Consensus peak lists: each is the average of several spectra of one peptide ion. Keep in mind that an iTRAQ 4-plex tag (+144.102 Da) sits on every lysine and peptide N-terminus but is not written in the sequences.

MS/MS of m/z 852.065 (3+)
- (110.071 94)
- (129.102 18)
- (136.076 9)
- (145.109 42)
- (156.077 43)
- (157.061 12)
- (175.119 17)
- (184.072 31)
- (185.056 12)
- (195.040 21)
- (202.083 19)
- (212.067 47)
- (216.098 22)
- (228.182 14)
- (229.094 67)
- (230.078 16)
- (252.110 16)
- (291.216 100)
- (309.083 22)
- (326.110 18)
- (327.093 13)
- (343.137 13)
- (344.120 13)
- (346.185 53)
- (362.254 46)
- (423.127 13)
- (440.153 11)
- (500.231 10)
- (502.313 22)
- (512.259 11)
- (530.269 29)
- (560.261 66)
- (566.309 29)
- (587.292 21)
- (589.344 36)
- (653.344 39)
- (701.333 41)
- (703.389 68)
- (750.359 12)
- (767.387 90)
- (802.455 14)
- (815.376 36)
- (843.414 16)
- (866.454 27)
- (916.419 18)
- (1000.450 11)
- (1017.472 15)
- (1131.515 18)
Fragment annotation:
ion	m/z
y_1 +K	291.22
y_2 +A	362.25
y_4 +GM[+15.9949]	566.31
y_5 +S	653.34
y_6 +N	767.39
y_7 +V	866.45
b_2 +SN	346.19
b_4 +PS	530.27
b_5 +G	587.29
b_6 +N	701.33
b_7 +N	815.38
b_8 +T	916.42
b_9 +T	1017.47
b_10 +N	1131.52
y_4-CH4SO	502.31
y_5-CH4SO	589.34
y_6-CH4SO	703.39
y_6-NH3	750.36
y_7-CH4SO	802.46
b_4-H2O	512.26
b_9-NH3	1000.45
int. NS-H2O	184.07
int. NS	202.08
int. NT	216.10
int. NN	229.09
int. NNN	343.14
cleaved tag	145.11
Candidate: SNPSGNNTTNNTNNNVNSGM[+15.9949]AK (high)
Modified residues: oxidation on M20; Formula: C93[13C]6H164N34[15N]2O41S; Theoretical neutral mass: 2553.1717 Da; Explained intensity: 65%; Bonds covered: 14 of 21; Residues the ladder does not order: S1-N2, P3-S4, N11-N15, G19-M20

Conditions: Material from Plasmodium falciparum was analysed. MS2 fragmentation method: HCD.